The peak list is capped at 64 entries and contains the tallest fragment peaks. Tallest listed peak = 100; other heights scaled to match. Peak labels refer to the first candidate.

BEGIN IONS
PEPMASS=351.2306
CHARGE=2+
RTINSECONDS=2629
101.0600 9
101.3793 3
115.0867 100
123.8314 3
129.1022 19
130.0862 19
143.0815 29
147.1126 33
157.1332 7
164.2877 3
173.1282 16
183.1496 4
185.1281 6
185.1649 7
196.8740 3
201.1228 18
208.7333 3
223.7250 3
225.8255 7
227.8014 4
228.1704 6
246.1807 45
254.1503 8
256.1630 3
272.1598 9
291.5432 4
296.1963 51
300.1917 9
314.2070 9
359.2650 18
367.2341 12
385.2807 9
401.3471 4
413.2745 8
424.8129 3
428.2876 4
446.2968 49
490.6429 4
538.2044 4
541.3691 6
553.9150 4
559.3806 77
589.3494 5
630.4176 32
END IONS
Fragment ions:
- 147.11: y1
- 246.18: y2
- 359.27: y3
- 446.30: y4
- 559.38: y5
- 630.42: y6
- 143.08: b2
- 256.16: b3
- 129.10: y1-H2O
- 130.09: y1-NH3
- 428.29: y4-H2O
- 541.37: y5-H2O
- 115.09: a2
- 228.17: a3
- 157.13: int. AL-CO
- 173.13: int. LS-CO
- 185.13: int. AL
- 201.12: int. LS
- 254.15: int. ALS-H2O
- 272.16: int. ALS
- 296.20: int. LSL-H2O
- 300.19: int. SLV
- 314.21: int. LSL
- 413.27: int. LSLV
Rank 1: AALSLVK
Assignment confidence: 0.99
Not ruled out: -
Modified residues: none
Formula: C32H60N8O9
Precursor error: -2.4 ppm
Intensity explained: 86%
Bonds covered: 6 of 6

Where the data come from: The study asks how loss of mitochondrial tRNA and ribosomal protein genes has reshaped the mitochondrial translation machinery, by comparing proteomes of purified mitochondria, purified chloroplasts and total leaf tissue across flowering plants with different mitochondrial gene content. Two biological replicates were taken per species and sample type. This subset holds the Arabidopsis thaliana purified chloroplast replicates. Conditions of this sample: organism: Arabidopsis thaliana; strain: Col-0; material: purified chloroplasts from rosette leaves; time: about 9 weeks after sowing; medium: potting mix, short day (10 h light); extract: PreOmics iST lysis, S-trap tryptic digest. Proteolysis: trypsin. Fragmentation: HCD; instrument: Q Exactive HF.